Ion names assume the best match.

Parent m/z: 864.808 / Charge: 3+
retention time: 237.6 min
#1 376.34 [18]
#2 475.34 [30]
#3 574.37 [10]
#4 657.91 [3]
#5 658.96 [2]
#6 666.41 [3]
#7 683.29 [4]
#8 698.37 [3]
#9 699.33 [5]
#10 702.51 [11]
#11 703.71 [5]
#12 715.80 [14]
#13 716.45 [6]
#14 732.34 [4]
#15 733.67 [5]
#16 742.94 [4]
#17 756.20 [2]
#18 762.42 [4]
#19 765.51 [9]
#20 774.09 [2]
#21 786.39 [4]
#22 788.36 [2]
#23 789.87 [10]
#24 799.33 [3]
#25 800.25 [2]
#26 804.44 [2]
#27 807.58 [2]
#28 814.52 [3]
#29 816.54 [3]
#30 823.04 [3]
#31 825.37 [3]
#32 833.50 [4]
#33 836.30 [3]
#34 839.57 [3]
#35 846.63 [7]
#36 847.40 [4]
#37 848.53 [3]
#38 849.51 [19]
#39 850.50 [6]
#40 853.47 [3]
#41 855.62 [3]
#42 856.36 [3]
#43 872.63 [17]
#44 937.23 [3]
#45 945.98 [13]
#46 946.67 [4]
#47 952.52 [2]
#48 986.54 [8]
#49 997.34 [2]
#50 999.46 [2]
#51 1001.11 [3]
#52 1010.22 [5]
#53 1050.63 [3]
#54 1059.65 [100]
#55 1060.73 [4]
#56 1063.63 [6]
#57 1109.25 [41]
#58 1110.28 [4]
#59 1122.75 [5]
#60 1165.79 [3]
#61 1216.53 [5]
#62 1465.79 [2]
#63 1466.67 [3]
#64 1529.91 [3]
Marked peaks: 376.34 = y1, 475.34 = y2, 574.37 = y3, 666.41 = b10++, 699.33 = b4, 702.51 = y4, 703.71 = y4 13C, 715.80 = b11++, 765.51 = b12++, 786.39 = b5, 823.04 = b13++, 839.57 = b6-H2O, 849.51 = y5, 850.50 = y5 13C, 872.63 = b14++, 945.98 = b15++, 986.54 = b7, 1059.65 = b17++, 1063.63 = y7, 1109.25 = b18++, 1216.53 = b9, 1529.91 = b12
Rank 1: (+229.16)-NLLESAETEDVVDVFQVVK(+229.16)
Match probability: 99%
Mods: a TMT 6/10/11-plex tag on the N-terminus and a TMT 6/10/11-plex tag on K19
Bonds covered: 13 of 18
Termini: one end was not made by the enzyme

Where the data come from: The material is from Rattus norvegicus. Experimental condition: strain: Han Wistar (RjHan:WI); time: 12 weeks on diet; diet: CDAA and CSAA animals mixed in one TMT plex. Digestion: trypsin. Fragment spectra were generated by CID and measured on Orbitrap Fusion Lumos. The fragment scans are low resolution (about ±0.5 m/z).